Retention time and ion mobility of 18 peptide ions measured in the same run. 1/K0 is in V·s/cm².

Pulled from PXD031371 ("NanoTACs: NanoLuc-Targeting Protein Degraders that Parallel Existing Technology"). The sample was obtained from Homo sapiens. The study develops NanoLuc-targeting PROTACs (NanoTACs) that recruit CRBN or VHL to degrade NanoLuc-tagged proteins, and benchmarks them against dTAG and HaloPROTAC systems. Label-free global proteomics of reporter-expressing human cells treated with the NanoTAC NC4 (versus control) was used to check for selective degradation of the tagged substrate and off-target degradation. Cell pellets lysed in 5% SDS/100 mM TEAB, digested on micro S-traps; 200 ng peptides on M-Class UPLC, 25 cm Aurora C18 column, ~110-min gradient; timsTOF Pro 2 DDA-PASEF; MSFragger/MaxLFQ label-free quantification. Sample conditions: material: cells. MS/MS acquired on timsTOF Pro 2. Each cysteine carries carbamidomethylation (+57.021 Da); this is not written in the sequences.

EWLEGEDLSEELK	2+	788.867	89.9	1.020
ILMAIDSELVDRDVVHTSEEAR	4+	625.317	87.4	0.877
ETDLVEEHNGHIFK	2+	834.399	93.2	1.031
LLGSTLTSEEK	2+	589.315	53.5	0.894
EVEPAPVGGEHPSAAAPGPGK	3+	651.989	46.4	0.907
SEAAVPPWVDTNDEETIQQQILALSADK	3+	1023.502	109.6	1.046
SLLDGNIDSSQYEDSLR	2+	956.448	87.9	1.110
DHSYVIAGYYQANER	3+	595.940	63.1	0.872
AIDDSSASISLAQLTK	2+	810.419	85.2	1.020
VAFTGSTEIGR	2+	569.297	54.4	0.861
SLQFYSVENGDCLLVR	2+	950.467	94.4	1.119
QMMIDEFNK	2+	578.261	66.5	0.874
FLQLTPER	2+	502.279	63.1	0.808
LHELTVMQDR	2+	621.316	48.7	0.924
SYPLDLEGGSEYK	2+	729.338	71.9	0.976
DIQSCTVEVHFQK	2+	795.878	60.1	1.047
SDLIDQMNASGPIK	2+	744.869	77.3	0.974
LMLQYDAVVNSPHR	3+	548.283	69.8	0.830